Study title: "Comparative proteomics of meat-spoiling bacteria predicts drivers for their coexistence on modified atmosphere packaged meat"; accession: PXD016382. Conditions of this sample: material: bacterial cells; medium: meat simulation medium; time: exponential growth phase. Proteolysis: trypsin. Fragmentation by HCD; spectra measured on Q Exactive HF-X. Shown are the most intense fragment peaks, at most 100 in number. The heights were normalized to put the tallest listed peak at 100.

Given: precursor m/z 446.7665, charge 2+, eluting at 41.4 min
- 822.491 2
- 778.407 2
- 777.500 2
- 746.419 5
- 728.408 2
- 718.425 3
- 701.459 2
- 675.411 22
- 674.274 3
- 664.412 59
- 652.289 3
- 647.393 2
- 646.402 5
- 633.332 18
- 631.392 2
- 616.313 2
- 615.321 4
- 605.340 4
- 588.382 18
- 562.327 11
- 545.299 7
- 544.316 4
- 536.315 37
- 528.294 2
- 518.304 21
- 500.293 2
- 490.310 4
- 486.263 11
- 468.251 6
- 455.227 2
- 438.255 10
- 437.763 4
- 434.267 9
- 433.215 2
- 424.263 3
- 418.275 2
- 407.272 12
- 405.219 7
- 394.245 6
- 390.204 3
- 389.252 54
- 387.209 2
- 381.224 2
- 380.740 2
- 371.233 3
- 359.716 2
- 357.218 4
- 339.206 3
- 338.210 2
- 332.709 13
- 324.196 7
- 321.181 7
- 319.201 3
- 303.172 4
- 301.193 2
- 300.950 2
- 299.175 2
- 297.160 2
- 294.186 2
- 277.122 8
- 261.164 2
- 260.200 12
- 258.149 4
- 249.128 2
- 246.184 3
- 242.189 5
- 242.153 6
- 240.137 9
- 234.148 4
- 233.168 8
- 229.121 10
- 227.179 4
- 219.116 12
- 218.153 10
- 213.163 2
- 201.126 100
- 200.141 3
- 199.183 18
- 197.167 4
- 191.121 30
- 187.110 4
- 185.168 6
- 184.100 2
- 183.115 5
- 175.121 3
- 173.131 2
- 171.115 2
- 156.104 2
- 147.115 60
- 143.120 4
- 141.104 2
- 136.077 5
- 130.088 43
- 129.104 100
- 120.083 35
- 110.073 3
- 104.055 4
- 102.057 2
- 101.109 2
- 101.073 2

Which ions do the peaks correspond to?
101.109 [imm K], 102.057 [imm E], 120.083 [imm F], 129.104 [y1-H2O], 130.088 [y1-NH3], 147.115 [y1], 201.126 [a2], 229.121 [b2], 233.168 [internal FI-CO], 240.137 [internal KE-H2O], 242.189 [y2-H2O], 249.128 [internal EF-CO], 258.149 [internal KE], 260.200 [y2], 261.164 [internal FI], 277.122 [internal EF], 324.196 [y5-NH3++], 332.709 [y5++], 339.206 [b3-H2O], 357.218 [b3], 371.233 [internal LKE], 380.740 [y6-NH3++], 387.209 [internal KEF-H2O], 389.252 [y6++], 405.219 [internal KEF], 407.272 [y3], 437.763 [precursor-H2O++], 438.255 [precursor-NH3++], 468.251 [b4-H2O], 486.263 [b4], 518.304 [y4-H2O], 536.315 [y4], 605.340 [a5], 615.321 [b5-H2O], 633.332 [b5], 646.402 [y5-H2O], 664.412 [y5], 718.425 [a6], 728.408 [b6-H2O], 746.419 [b6], 777.500 [y6]

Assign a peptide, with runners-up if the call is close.
DLKEFIK
Confidence: almost certain

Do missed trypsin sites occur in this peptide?
Yes; the enzyme missed 1, after K3.

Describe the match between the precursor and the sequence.
Referenced to the computed m/z of 446.7606, the error is +13.3 ppm.

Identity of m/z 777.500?
Ion: y6. m/z: 777.500. Corresponds to the last 6 residues (LKEFIK), charge 1+.

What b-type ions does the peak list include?
b2, b3, b4, b5 and b6.